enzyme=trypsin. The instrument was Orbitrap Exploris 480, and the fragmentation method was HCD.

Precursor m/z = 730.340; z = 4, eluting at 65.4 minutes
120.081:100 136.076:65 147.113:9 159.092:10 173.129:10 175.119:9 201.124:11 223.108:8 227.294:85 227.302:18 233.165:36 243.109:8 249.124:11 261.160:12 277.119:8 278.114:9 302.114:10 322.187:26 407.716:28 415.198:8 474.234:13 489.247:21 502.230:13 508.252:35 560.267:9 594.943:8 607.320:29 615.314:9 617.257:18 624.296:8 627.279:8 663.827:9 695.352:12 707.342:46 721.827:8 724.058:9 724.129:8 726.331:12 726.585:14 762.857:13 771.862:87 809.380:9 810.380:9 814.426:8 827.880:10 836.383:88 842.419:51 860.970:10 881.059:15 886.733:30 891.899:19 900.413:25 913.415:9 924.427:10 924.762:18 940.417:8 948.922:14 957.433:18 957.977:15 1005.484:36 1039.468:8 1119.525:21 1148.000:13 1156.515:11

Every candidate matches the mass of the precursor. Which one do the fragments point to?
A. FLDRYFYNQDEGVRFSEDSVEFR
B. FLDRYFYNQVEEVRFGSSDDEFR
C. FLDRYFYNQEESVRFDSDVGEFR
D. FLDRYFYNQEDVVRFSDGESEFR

Which one? C, FLDRYFYNQEESVRFDSDVGEFR. The number of matched b and y ions is 14 for A, 14 for B, 20 for C and 15 for D.

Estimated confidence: very high, 99%
Assigned peaks:
* 175.119 = y1
* 322.187 = y2
* 508.252 = y4
* 607.320 = y5
* 809.380 = y7
* 663.827 = y11^2
* 707.342 = y12^2
* 771.862 = y13^2
* 836.383 = y14^2
* 900.413 = y15^2
* 957.433 = y16^2
* 886.733 = y21^3
* 261.160 = b2
* 695.352 = b5
* 842.419 = b6
* 1005.484 = b7
* 1119.525 = b8
* 560.267 = b8^2
* 624.296 = b9^2
* 1156.515 = b18^2
* 762.857 = y13-H2O^2
* 891.899 = y15-NH3^2
* 948.922 = y16-NH3^2
* 1148.000 = b18-NH3^2
* 233.165 = a2
* 814.426 = a6
* 243.109 = internal NQ
* 249.124 = internal EF-CO
* 277.119 = internal EF
* 278.114 = internal YN
* 120.081 = immonium F
* 136.076 = immonium Y
* 810.380 = y7 isotope